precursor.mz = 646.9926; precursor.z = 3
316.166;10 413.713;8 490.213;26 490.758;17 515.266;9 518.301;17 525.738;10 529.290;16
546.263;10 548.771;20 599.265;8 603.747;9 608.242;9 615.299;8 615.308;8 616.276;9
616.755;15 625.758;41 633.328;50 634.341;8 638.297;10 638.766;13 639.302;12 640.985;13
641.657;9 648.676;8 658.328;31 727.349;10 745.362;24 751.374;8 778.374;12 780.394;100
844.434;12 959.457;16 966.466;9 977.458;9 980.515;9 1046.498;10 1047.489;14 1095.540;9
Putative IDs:
1) RMLQESVDSLFDNTRK, high, 99%
Mods: none | Molecular formula: C81H135N25O28S | Calculated mass: 1937.9629 Da | Cleavages seen: 9 of 15 | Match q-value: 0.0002 | Precursor neutral mass: 1937.956 Da | Order taken from the database: R1-Q4, N13-K16
Fragment matches: 413.713: b7-H2O²⁺ | 490.758: y8²⁺ | 518.301: y4 | 529.290: b4 | 615.308: y5-H2O | 633.328: y5 | 640.985: p-H2O³⁺ | 658.328: b5 | 727.349: b6-H2O | 745.362: b6 | 780.394: y6 | 844.434: b7 | 959.457: b8 | 980.515: y8 | 1046.498: b9 | 1095.540: y9

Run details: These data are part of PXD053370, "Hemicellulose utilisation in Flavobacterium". Species of origin: Flavobacterium sp. F52. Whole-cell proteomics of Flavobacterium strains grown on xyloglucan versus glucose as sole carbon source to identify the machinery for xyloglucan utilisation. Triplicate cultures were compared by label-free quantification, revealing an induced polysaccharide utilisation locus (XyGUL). The enzyme used for digestion was trypsin. Mass spectrometer used: Orbitrap Fusion.